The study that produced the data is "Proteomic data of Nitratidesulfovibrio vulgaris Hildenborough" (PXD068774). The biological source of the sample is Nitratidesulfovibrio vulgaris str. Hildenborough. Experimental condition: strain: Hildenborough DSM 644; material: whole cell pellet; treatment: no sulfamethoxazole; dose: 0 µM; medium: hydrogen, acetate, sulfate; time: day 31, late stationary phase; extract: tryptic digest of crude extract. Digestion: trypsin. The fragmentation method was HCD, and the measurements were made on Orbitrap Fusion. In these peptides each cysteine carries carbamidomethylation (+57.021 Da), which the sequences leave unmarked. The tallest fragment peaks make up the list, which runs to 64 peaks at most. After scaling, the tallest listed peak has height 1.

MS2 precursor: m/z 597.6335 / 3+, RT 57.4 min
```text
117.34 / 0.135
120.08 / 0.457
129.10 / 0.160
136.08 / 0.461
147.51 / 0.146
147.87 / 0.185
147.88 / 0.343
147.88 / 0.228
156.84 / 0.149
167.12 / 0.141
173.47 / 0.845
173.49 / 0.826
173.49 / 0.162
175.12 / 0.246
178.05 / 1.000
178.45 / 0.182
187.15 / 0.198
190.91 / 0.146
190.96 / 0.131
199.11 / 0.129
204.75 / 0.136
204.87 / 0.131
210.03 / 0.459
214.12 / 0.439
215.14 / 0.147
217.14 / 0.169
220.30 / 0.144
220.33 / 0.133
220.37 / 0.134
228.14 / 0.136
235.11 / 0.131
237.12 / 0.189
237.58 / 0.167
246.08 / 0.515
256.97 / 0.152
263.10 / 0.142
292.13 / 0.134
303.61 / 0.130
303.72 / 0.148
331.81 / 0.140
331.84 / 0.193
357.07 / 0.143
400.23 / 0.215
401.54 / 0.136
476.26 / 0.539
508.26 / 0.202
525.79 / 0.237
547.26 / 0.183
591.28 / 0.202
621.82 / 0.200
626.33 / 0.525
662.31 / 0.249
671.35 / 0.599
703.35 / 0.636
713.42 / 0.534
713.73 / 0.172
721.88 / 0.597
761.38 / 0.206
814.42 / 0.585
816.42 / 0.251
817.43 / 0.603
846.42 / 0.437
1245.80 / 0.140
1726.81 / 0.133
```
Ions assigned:
| m/z | ion |
|---|---|
| 129.10 | a2 |
| 136.08 | imm. Y |
| 175.12 | y1 |
| 214.12 | b3 |
| 476.26 | y8-CH4SO 2+ |
| 508.26 | y8 2+ |
| 621.82 | y10 2+ |
| 671.35 | y11-CH4SO 2+ |
| 703.35 | y11 2+ |
| 814.42 | y15-CH4SO 2+ |
| 846.42 | y15 2+ |
Peptide call: VGGATYQVPM[Oxidation]EVRPDR
Conf.: 90%
PTMs: oxidation on M10 | Calculated monoisotopic mass: 1789.8781 Da | Bond coverage: 6 of 15 | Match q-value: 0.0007 | Species: Nitratidesulfovibrio vulgaris | Precursor neutral mass: 1789.879 Da | Residues whose order the peaks leave open: A4-T5, Q7-V8, P9-D15